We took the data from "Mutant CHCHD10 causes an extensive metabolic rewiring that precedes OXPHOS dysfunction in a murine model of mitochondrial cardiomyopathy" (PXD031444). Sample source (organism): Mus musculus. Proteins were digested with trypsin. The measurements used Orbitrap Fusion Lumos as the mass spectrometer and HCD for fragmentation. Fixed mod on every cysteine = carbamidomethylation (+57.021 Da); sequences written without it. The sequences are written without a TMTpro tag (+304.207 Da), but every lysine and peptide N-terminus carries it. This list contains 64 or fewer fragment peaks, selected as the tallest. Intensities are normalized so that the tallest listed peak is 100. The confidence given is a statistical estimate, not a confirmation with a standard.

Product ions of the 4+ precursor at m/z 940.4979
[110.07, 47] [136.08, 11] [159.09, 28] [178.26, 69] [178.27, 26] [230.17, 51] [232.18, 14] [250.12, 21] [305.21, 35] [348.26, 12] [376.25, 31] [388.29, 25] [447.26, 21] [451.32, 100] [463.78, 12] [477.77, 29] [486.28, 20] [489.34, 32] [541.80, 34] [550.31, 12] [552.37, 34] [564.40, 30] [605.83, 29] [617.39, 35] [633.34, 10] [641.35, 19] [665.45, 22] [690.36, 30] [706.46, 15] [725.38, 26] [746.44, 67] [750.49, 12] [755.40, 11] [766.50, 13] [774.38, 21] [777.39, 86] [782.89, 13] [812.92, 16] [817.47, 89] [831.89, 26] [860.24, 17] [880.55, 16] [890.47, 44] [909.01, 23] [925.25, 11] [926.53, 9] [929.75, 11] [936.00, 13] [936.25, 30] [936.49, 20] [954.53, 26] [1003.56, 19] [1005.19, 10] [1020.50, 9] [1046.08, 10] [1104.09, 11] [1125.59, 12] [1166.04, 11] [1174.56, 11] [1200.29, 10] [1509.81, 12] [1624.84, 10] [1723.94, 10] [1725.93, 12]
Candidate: ALQEAHQQALDDLQAEEDKVNTLTK with a calcium ion in place of two protons (+37.947 Da) (unlocalised) (90%)
Peak assignments:
[110.07, 47] [Imm-H] [136.08, 11] [unassigned] [159.09, 28] [unassigned] [178.26, 69] [unassigned] [178.27, 26] [unassigned] [230.17, 51] [unassigned] [232.18, 14] [unassigned] [250.12, 21] [unassigned] [305.21, 35] [tag ion] [348.26, 12] [a1+] [376.25, 31] [b1+] [388.29, 25] [unassigned] [447.26, 21] [unassigned] [451.32, 100] [y1+] [463.78, 12] [unassigned] [477.77, 29] [b6++] [486.28, 20] [unassigned] [489.34, 32] [b2+] [541.80, 34] [b7++] [550.31, 12] [unassigned] [552.37, 34] [y2+] [564.40, 30] [unassigned] [605.83, 29] [b8++] [617.39, 35] [b3+] [633.34, 10] [unassigned] [641.35, 19] [b9++] [665.45, 22] [y3+] [690.36, 30] [unassigned] [706.46, 15] [y7++] [725.38, 26] [unassigned] [746.44, 67] [b4+] [750.49, 12] [unassigned] [755.40, 11] [b11++] [766.50, 13] [y4+] [774.38, 21] [unassigned] [777.39, 86] [unassigned] [782.89, 13] [unassigned] [812.92, 16] [b12++] [817.47, 89] [b5+] [831.89, 26] [unassigned] [860.24, 17] [unassigned] [880.55, 16] [y5+] [890.47, 44] [unassigned] [909.01, 23] [unassigned] [925.25, 11] [unassigned] [926.53, 9] [a6+] [929.75, 11] [unassigned] [936.00, 13] [p-H2O++++] [936.25, 30] [p-NH3++++] [936.49, 20] [p-NH3++++ M+1] [954.53, 26] [b6+] [1003.56, 19] [unassigned] [1005.19, 10] [y21+++] [1020.50, 9] [unassigned] [1046.08, 10] [unassigned] [1104.09, 11] [unassigned] [1125.59, 12] [y14++] [1166.04, 11] [unassigned] [1174.56, 11] [unassigned] [1200.29, 10] [unassigned] [1509.81, 12] [b11+] [1624.84, 10] [b12+] [1723.94, 10] [unassigned] [1725.93, 12] [unassigned]